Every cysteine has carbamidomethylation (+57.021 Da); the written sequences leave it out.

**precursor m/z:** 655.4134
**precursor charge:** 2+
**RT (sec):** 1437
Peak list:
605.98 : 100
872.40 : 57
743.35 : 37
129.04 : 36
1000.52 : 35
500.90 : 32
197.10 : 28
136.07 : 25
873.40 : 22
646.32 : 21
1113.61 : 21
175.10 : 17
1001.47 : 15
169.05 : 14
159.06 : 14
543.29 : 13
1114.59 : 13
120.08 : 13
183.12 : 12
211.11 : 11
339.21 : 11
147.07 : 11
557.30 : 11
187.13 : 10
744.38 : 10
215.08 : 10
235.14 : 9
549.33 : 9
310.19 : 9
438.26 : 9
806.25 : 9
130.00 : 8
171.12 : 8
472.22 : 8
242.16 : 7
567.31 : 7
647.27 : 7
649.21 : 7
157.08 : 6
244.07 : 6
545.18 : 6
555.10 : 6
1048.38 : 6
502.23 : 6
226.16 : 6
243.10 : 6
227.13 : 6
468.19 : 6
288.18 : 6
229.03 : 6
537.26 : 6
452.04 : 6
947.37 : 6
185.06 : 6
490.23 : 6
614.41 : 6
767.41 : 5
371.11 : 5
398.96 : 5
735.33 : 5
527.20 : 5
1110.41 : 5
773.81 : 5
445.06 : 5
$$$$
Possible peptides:
- VPLKESLAALIR (confidence 0.99)
Elemental formula: C60H108N16O16
Mass error: -0.5 ppm
Matched intensity: 60%
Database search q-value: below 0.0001
From protein: Integrator complex subunit 4 (IntS4, Q9W3E1)
Residues: 741-752
Species: Drosophila melanogaster
Measured neutral mass: 1308.812 Da
Stretches of unproven order: S6-L7, A9-L10
Explained peaks:
  157.08 y1-H2O
  169.05 a2
  175.10 y1
  197.10 b2
  288.18 y2
  310.19 b3
  438.26 b4
  472.22 y4
  500.90 y9++
  543.29 y5
  549.33 b5-H2O
  557.30 y10++
  567.31 b5
  605.98 y11++
  646.32 parent-H2O++
  743.35 y7
  744.38 y7 13C
  767.41 b7
  872.40 y8
  873.40 y8 13C
  1000.52 y9
  1001.47 y9 13C
  1113.61 y10
  1114.59 y10 13C

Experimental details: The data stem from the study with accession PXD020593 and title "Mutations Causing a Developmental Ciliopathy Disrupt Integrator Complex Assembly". Species listed for the study: Drosophila melanogaster and Homo sapiens. The study identifies INTS13 germline variants in families with an oral-facial-digital ciliopathy and tests how they affect Integrator complex assembly. These runs are affinity pull-downs from nuclear extracts of S2 cells expressing tagged wild-type INTS13, the two patient-derived INTS13 variants, or INTS15, compared with control pull-downs, to identify co-purifying Integrator subunits. Sample conditions: strain: S2. Peptides were generated by digestion with trypsin. Acquisition was done on Orbitrap Fusion. Low-resolution MS/MS; allow 0.5 m/z on fragment masses.